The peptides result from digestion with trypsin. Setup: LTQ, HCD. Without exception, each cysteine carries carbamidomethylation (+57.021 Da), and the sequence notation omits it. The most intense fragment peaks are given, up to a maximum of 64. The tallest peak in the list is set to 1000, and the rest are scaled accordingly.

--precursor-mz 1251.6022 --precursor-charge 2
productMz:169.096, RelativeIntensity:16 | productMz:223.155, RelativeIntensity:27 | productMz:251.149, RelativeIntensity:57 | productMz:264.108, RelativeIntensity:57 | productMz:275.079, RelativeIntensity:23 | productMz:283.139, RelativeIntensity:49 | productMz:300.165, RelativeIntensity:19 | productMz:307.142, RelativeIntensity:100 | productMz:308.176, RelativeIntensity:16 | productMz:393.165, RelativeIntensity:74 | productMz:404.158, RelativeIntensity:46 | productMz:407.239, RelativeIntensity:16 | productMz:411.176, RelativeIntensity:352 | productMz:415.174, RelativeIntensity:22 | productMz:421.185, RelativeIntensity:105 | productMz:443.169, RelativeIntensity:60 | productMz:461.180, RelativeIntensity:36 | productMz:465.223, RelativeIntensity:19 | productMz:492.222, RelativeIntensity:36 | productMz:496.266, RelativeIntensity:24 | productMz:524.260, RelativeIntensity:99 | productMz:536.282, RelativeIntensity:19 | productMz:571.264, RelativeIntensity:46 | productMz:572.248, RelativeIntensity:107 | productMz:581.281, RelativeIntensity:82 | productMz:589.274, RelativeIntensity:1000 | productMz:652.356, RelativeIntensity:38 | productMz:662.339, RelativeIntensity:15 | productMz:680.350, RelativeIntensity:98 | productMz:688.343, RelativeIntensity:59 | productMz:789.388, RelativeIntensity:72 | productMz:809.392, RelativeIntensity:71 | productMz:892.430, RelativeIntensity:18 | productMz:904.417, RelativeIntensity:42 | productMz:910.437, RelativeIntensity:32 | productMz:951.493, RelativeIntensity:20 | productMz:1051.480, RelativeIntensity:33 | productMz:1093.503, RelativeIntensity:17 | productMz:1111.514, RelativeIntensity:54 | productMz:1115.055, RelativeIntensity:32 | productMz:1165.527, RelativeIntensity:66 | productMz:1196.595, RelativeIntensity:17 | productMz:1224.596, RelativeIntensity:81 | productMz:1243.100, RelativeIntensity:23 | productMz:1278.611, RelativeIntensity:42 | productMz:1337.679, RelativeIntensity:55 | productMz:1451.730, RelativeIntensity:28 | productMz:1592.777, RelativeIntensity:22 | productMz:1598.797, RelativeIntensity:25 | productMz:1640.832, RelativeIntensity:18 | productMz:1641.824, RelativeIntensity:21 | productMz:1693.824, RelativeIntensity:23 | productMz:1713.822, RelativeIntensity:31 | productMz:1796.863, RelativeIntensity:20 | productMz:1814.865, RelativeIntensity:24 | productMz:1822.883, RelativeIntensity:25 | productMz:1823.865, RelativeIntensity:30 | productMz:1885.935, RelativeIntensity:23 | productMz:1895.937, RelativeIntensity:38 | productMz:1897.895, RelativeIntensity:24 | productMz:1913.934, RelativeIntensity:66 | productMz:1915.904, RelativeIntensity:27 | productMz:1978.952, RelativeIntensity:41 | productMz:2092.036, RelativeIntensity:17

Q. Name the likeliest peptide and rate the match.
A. SWHLGVETSNIINFDTVPANCK - very strong

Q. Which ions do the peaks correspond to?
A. 169.096 [internal-PA], 223.155 [internal-HL-CO], 251.149 [internal-HL], 275.079 [internal-NC], 283.139 [internal-PAN], 307.142 [y2], 393.165 [b3-H2O], 404.158 [y3-NH3], 407.239 [internal-HLGV], 411.176 [b3], 421.185 [y3], 443.169 [internal-PANC], 492.222 [y4], 496.266 [a4], 524.260 [b4], 572.248 [y5-NH3], 581.281 [b5], 589.274 [y5], 652.356 [a6], 662.339 [b6-H2O], 680.350 [b6], 688.343 [y6], 789.388 [y7], 809.392 [b7], 892.430 [b8-H2O], 904.417 [y8], 910.437 [b8], 1051.480 [y9], 1093.503 [b10-H2O], 1111.514 [b10], 1115.055 [y20^2], 1165.527 [y10], 1196.595 [a11], 1224.596 [b11], 1243.100 [parent-NH3^2], 1278.611 [y11], 1337.679 [b12], 1451.730 [b13], 1592.777 [y14], 1598.797 [b14], 1693.824 [y15], 1713.822 [b15], 1796.863 [b16-H2O], 1814.865 [b16], 1885.935 [a17], 1895.937 [b17-H2O], 1913.934 [b17], 1978.952 [y18], 2092.036 [y19]

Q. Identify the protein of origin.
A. Vegetative storage protein 1 (VSP1, O49195), residues 59 to 80; it is shared, with other genes numbering 3.

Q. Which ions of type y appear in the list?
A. y2, y3, y4, y5, y6, y7, y8, y9, y10, y11, y14, y15, y18, y19 and y20.

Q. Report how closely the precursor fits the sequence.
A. The calculated m/z comes out at 1251.6077, for an error of -4.4 ppm.